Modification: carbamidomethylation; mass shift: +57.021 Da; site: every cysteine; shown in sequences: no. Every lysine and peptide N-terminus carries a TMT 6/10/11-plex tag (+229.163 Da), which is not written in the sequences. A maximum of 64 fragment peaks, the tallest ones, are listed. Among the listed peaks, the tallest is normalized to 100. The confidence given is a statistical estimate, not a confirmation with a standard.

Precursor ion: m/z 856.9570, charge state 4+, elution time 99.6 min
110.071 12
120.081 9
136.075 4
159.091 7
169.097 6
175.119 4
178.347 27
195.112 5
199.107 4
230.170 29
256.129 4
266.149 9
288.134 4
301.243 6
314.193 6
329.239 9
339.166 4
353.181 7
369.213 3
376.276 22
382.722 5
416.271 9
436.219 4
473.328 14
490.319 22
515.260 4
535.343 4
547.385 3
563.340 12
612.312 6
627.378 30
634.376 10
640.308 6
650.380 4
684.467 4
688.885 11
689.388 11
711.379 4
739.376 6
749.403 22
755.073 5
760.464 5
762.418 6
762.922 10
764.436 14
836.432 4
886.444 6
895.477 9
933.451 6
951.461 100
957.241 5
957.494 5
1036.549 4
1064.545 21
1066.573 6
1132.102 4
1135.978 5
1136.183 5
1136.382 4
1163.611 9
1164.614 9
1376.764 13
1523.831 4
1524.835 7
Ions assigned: y1 +K at 376.28; y2 +N at 490.32; y3 +H at 627.38; y3^2+ at 314.19; y4 +H at 764.44; y4^2+ at 382.72; y5 +M at 895.48; y10 at 1376.76; y10^2+ at 688.89; y11 +F at 1523.83; y11^2+ at 762.42; b1 +V at 329.24; b2 +S at 416.27; b3 +F at 563.34; b4 +A at 634.38; b5 +D at 749.40; b6 +S at 836.43; b7 +D at 951.46; b8 +I at 1064.55; b9 +V at 1163.61; b7-18 at 933.45; a1 at 301.24; a3 at 535.34; a8 at 1036.55; internal PA at 169.10; internal PP at 195.11; internal PT at 199.11; internal PAS at 256.13; internal PPA at 266.15; internal TW at 288.13; internal PPAS at 353.18; internal PTLG at 369.21; internal PPASTW at 640.31; Imm-H at 110.07; Imm-F at 120.08; Imm-W at 159.09; intact tag at 230.17; y10^2+ 13C at 689.39; y11^2+ 13C at 762.92; b9 13C at 1164.61; y11 13C at 1524.84
ID: VSFADSDIVPPASTWVFPTLGIMHHNK
Probability correct: 99%
Modifications: only the fixed ones | Formula: C153[13C]8H244N36[15N]2O42S | Calculated monoisotopic mass: 3423.8055 Da | Mass error: -1.9 ppm | Intensity explained: 78% | Bonds covered: 16 of 26 | Specificity: one end was not made by the enzyme | Order taken from the database: P10-V16, P18-I22

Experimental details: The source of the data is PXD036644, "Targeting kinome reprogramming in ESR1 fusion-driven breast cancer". The study's record names Homo sapiens and Mus musculus. Sample conditions: material: patient-derived xenograft tumor; clinical group: ER-positive breast cancer; fraction: 04. Proteins were digested with trypsin. Recorded with HCD fragmentation (instrument: LTQ Orbitrap).